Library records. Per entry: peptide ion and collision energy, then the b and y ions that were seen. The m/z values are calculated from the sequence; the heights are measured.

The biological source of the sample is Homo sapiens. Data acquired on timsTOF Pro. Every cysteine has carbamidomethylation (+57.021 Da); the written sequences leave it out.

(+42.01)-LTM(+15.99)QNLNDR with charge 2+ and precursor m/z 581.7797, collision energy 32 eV
'290.146','424' y2+
'404.185','999' b3+
'404.189','372' y3+
'517.273','555' y4+
'631.316','307' y5+
'759.371','482' b6+
'759.374','441' y6+

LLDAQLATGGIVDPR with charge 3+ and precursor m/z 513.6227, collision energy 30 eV
'272.172','999' y2+
'387.199','490' y3+
'541.298','778' b5+
'599.333','615' y12++
'654.382','634' b6+
'656.373','884' y6+
'713.388','711' y14++
'713.394','519' y7+
'814.442','893' y8+
'885.479','874' y9+
'998.563','701' y10+

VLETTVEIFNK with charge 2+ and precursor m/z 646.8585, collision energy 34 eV
'213.160','448' b2+
'261.156','324' y2+
'342.202','119' b3+
'408.224','653' y3+
'443.250','191' b4+
'521.308','307' y4+
'544.298','340' b5+
'643.366','232' b6+
'650.351','769' y5+
'749.419','750' y6+
'772.409','188' b7+
'850.467','592' y7+
'951.515','999' y8+
'1080.557','423' y9+
'1193.641','224' y10+

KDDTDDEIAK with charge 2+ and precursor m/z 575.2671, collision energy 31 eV
'575.231','589' b5+
'575.304','999' y5+
'819.300','387' b7+
'906.405','494' y8+
'932.384','550' b8+
'1003.421','275' b9+
'1021.432','370' y9+

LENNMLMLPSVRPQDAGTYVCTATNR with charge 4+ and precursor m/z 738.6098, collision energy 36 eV
'390.210','527' y3+
'411.200','544' y7++
'461.247','350' y4+
'471.220','333' b4+
'543.256','422' y9++
'562.294','372' y5+
'602.260','999' b5+
'715.344','422' b6+
'722.325','810' y6+
'821.393','411' y7+
'846.385','372' b7+
'959.469','111' b8+
'984.457','278' y8+
'996.981','433' y18++
'1085.504','466' y9+

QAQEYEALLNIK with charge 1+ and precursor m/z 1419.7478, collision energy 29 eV
'374.240','939' y3+
'487.324','999' y4+
'820.347','878' b7+
'933.431','414' b8+
'963.551','575' y8+
'1273.642','928' b11+

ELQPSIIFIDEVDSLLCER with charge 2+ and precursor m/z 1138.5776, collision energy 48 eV
'371.193','999' b3+
'464.192','683' y3+
'577.276','464' y4+
'668.361','683' b6+
'777.392','79' y6+
'781.445','570' b7+
'892.419','324' y7+
'928.514','920' b8+
'1235.557','482' y10+
'1348.641','508' y11+

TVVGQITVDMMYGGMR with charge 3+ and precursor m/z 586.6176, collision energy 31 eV
'363.181','237' y3+
'420.202','558' y4+
'485.272','364' b5+
'583.266','999' y5+
'598.356','207' b6+
'699.404','250' b7+
'714.306','488' y6+
'779.365','291' y14++
'845.347','281' y7+
'913.499','190' b9+
'960.374','257' y8+
'1059.442','284' y9+

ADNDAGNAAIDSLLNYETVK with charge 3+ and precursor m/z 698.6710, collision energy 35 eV
'347.229','999' y3+
'476.271','904' y4+
'487.178','740' b5+
'544.200','560' b6+
'639.335','534' y5+
'658.243','646' b7+
'729.280','818' b8+
'753.378','896' y6+
'800.317','370' b9+
'839.936','732' y16++
'866.462','603' y7+
'913.401','818' b10+
'979.546','482' y8+
'1028.428','413' b11+
'1066.578','456' y9+
'1115.460','155' b12+
'1181.605','810' y10+
'1294.689','732' y11+
'1607.828','103' y15+

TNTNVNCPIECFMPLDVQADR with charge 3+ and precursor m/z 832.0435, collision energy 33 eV
'457.241','433' y8++
'489.242','445' y4+
'522.761','573' y9++
'530.257','776' b5+
'588.310','554' y5+
'644.300','732' b6+
'676.310','999' y11++
'703.337','547' y6+
'740.832','763' y12++
'804.331','484' b7+
'845.900','713' y14++
'913.474','859' y8+
'1014.467','439' b9+
'1044.514','579' y9+
'1143.510','528' b10+
'1191.583','204' y10+
'1303.541','388' b11+
'1351.613','242' y11+
'1450.609','337' b12+
'1581.649','369' b13+

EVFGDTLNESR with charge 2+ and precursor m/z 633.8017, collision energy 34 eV
'229.118','349' b2+
'262.151','71' y2+
'376.187','456' b3+
'391.194','246' y3+
'433.208','317' b4+
'505.237','899' y4+
'618.321','999' y5+
'649.283','246' b6+
'719.368','834' y6+
'834.395','265' y7+
'876.410','94' b8+
'891.417','970' y8+
'1038.485','562' y9+
'1137.553','123' y10+